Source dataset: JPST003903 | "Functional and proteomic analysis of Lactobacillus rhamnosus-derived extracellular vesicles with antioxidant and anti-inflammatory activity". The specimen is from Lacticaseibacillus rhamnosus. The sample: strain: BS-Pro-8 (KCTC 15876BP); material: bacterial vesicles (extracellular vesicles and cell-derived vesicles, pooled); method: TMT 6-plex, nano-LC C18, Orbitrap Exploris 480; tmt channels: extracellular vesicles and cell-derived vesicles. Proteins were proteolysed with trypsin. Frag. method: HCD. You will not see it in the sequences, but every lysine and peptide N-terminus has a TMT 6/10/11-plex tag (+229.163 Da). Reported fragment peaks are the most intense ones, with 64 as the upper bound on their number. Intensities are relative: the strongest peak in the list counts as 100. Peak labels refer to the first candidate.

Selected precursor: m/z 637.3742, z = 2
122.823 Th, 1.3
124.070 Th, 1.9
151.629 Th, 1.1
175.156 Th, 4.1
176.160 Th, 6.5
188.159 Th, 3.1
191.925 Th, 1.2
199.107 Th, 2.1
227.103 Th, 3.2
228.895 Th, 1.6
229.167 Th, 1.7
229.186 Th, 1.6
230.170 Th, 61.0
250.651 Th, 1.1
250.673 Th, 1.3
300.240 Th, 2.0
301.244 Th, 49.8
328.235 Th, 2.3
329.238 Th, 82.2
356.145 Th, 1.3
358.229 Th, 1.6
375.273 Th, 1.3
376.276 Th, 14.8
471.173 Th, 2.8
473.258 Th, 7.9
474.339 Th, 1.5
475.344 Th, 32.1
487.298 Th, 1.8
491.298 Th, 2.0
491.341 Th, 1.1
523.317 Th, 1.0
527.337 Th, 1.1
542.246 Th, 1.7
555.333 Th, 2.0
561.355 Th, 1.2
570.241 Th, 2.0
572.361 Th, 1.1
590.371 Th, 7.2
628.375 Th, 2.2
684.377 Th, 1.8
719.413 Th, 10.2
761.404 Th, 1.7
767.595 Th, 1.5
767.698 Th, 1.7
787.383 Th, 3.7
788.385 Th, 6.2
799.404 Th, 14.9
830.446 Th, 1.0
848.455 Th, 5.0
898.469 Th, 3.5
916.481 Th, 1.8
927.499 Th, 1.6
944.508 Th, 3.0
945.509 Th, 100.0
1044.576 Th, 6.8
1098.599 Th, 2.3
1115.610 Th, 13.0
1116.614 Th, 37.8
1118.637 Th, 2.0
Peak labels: 945.51 -> y_6, 329.24 -> b_1, 230.17 -> whole tag, 301.24 -> a_1, 475.34 -> y_2, 799.40 -> b_5, 376.28 -> y_1, 719.41 -> y_4, 473.26 -> y_6++, 590.37 -> y_3, 848.46 -> y_5, 898.47 -> b_6, 227.10 -> int. PE, 471.17 -> int. PEED, 199.11 -> int. PE-CO, 555.33 -> b_3, 570.24 -> int. PEEDV, 684.38 -> b_4, 927.50 -> y_6-H2O, 356.15 -> int. PEE, 527.34 -> a_3, 572.36 -> y_3-H2O, 830.45 -> y_5-H2O
Putative IDs:
  VPEEDVK [99%]
Modified residues: only the fixed ones; Chemical formula: C51[13C]8H98N10[15N]2O18; Calculated monoisotopic mass: 1272.7331 Da; Precursor error: +0.6 ppm; Bond coverage: 6 of 6; Source protein: Chaperone protein DnaK (dnaK, A0A171J8M4); Observed mass: 1272.734 Da; Residues the ladder does not order: none